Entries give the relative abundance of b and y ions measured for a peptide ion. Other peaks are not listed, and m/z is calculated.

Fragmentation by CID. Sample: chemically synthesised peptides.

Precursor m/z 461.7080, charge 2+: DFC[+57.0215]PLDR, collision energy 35
175.119 5 y1
250.645 1 y4++
263.103 23 b2
290.146 3 y2
330.660 52 y5++
403.230 3 y3
404.195 12 y6++
423.133 53 b3
500.283 100 y4
520.186 1 b4
633.270 3 b5
660.313 69 y5
748.297 2 b6
807.382 1 y6

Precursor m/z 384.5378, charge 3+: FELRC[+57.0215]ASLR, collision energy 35
144.605 1 y2++
175.119 1 y1
188.121 1 y3++
223.640 1 y4++
273.655 2 b4++
277.118 24 b2
288.203 1 y2
303.655 1 y5++
353.671 2 b5++
375.235 10 y3
389.189 1 b6++
390.202 1 b3
432.705 1 b7++
438.248 100 y7++
446.272 2 y4
489.247 1 b8++
502.769 24 y8++
546.303 1 b4
606.303 1 y5
706.334 1 b5
777.371 1 b6
864.403 1 b7

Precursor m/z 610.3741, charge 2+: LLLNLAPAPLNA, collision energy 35
204.098 1 y2
340.259 4 b3
414.235 30 y4
454.302 10 b4
567.386 56 b5
582.325 100 y6
638.424 60 b6
653.362 61 y7
735.476 2 b7
766.446 4 y8
806.513 42 b8
880.489 4 y9
903.566 4 b9
1016.650 11 b10

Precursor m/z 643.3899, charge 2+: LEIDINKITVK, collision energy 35
243.134 42 b2
246.181 6 y2
347.229 18 y3
351.729 1 y6++
356.218 6 b3
408.271 6 y7++
460.313 12 y4
465.785 5 y8++
470.279 3 b8++
471.245 23 b4
520.803 4 b9++
522.327 100 y9++
570.337 4 b10++
584.329 4 b5
586.848 13 y10++
588.408 7 y5
698.372 11 b6
702.451 32 y6
815.535 25 y7
826.467 7 b7
930.562 57 y8
939.551 19 b8
1040.599 14 b9
1043.646 49 y9
1139.667 24 b10
1172.688 2 y10

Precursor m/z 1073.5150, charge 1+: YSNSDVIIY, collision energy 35
365.146 1 b3
408.249 1 y3
452.178 2 b4
507.318 1 y4
567.205 9 b5
622.345 1 y5
666.273 24 b6
709.377 1 y6
779.357 59 b7
823.420 1 y7
892.441 100 b8
910.452 1 y8

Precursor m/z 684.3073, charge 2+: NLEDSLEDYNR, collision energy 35
228.134 24 b2
289.162 12 y2
357.177 23 b3
452.225 23 y3
472.204 15 b4
506.223 1 y8++
559.236 15 b5
567.252 51 y4
570.744 6 y9++
627.286 13 y10++
672.320 24 b6
696.295 73 y5
801.362 21 b7
809.379 25 y6
896.411 38 y7
916.389 16 b8
1011.438 81 y8
1079.453 9 b9
1140.480 100 y9
1193.496 6 b10
1253.564 1 y10

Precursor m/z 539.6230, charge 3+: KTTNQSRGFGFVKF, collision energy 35
166.086 11 y1
166.102 11 b3++
197.128 1 y3++
223.124 2 b4++
230.150 1 b2
270.663 1 y4++
287.153 1 b5++
294.181 10 y2
299.173 1 y5++
331.198 1 b3
393.250 6 y3
401.218 1 y7++
408.720 3 b7++
437.230 3 b8++
445.241 3 b4
479.269 7 y8++
510.765 4 b9++
539.275 1 b10++
573.299 2 b5
586.814 4 y10++
597.340 2 y5
612.810 29 b11++
643.836 6 y11++
660.331 3 b6
662.344 79 b12++
694.359 29 y12++
726.391 100 b13++
744.883 95 y13++
801.429 3 y7
816.432 1 b7
873.454 1 b8
957.531 1 y8
1020.522 1 b9
1044.562 1 y9
1077.544 1 b10
1172.621 1 y10
1224.612 1 b11
1286.664 1 y11
1323.680 1 b12

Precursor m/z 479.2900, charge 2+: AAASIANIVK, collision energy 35
143.081 8 b2
147.113 7 y1
214.119 12 b3
246.181 13 y2
301.151 13 b4
329.218 2 y6++
359.265 4 y3
372.734 1 y7++
408.253 45 y8++
414.235 28 b5
443.771 3 y9++
473.308 12 y4
485.272 4 b6
544.345 100 y5
599.315 1 b7
657.429 34 y6
712.399 7 b8
744.461 43 y7
811.467 17 b9
815.499 54 y8
886.536 1 y9

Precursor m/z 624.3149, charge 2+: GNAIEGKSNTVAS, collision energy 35
172.072 1 b2
177.087 1 y2
243.109 8 b3
276.155 2 y3
356.193 10 b4
377.203 2 y4
379.196 1 b8++
382.201 1 y8++
436.217 1 b9++
446.722 1 y9++
485.235 12 b5
486.741 12 b10++
491.246 2 y5
503.264 4 y10++
536.275 69 b11++
538.783 3 y11++
542.257 2 b6
571.794 100 b12++
578.278 4 y6
595.804 1 y12++
670.352 8 b7
706.373 2 y7
757.384 3 b8
763.394 31 y8
871.427 5 b9
892.437 39 y9
972.474 13 b10
1005.521 8 y10
1071.543 31 b11
1076.558 1 y11
1142.580 1 b12